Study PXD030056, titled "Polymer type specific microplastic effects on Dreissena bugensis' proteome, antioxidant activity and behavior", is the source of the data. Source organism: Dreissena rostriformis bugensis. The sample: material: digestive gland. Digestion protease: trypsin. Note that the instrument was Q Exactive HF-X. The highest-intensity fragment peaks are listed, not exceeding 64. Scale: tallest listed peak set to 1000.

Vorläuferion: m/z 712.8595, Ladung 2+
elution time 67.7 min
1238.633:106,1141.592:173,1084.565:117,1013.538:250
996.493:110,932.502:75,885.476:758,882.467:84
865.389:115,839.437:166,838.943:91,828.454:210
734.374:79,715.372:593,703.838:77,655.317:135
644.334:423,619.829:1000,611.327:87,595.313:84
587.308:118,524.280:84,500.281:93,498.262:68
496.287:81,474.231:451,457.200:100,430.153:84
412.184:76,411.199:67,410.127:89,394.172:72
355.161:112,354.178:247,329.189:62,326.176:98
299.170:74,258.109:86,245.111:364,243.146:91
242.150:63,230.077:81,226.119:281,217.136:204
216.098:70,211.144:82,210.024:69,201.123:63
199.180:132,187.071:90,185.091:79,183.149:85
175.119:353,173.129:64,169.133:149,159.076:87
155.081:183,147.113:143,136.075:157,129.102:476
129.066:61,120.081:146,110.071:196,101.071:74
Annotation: imm. Q = 101.071 | internal-GA = 129.066 | internal-PG = 155.081 | a2 = 159.076 | y1 = 175.119 | b2 = 187.071 | internal-PGA = 226.119 | internal-GLA = 242.150 | internal-QGL = 299.170 | internal-PGAQ = 354.178 | internal-EPGA = 355.161 | b5-H2O = 394.172 | internal-PGAQG = 411.199 | b5 = 412.184 | y4-NH3 = 457.200 | y4 = 474.231 | y10-H2O(2+) = 498.262 | internal-PGAQGL = 524.280 | y5 = 587.308 | y13(2+) = 619.829 | y6 = 644.334 | y7 = 715.372 | y8 = 828.454 | y9 = 885.476 | y10-NH3 = 996.493 | y10 = 1013.538 | y11 = 1084.565 | y12 = 1141.592 | y13 = 1238.633
Matches:
- GEPGAQGLAGLP(ox)GER (favoured, 70%)
Precursor neutral mass: 1423.704 Da